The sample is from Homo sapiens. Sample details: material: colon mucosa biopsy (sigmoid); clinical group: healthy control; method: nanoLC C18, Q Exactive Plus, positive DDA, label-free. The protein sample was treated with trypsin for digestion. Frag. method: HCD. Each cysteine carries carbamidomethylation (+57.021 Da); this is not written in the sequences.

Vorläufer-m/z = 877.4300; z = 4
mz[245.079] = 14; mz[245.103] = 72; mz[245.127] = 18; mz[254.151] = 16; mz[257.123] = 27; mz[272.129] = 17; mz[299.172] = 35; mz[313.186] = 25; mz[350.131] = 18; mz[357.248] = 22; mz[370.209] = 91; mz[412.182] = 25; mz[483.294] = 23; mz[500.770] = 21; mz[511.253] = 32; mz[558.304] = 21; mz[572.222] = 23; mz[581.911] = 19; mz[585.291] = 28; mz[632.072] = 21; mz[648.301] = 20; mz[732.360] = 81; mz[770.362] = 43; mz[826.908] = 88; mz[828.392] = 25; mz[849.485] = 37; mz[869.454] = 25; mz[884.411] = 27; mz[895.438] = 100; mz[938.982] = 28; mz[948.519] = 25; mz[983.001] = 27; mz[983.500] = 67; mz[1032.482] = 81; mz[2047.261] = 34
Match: INAAIQDMPESEEIAQLLSGSYIHYFHCLR picked at isotope +1
Confidence in the match: high, 90%
Chemical formula: C155H237N41O48S2
Theoretical neutral mass: 3504.6806 Da
Matched intensity: 50%
Bonds covered: 9 of 29
From protein: CDK5 regulatory subunit-associated protein 3 (CDK5RAP3, Q96JB5)
Measured neutral mass: 3505.691 Da (M+1 peak)
Residues the ladder does not order: I1-A3, Q6-I14, A15-L17, S19-I23, H24-Y25, H27-R30
Peak labels: b4 (370.209); y13++ (826.908); y7 (1032.482); y5 (732.360); y16++ 13C (983.500); y12++ (770.362); b3 (299.172); y4 (585.291); int. NAA (257.123); y16++ (983.001); int. AIQ (313.186); b5 (483.294); int. PESEE (572.222)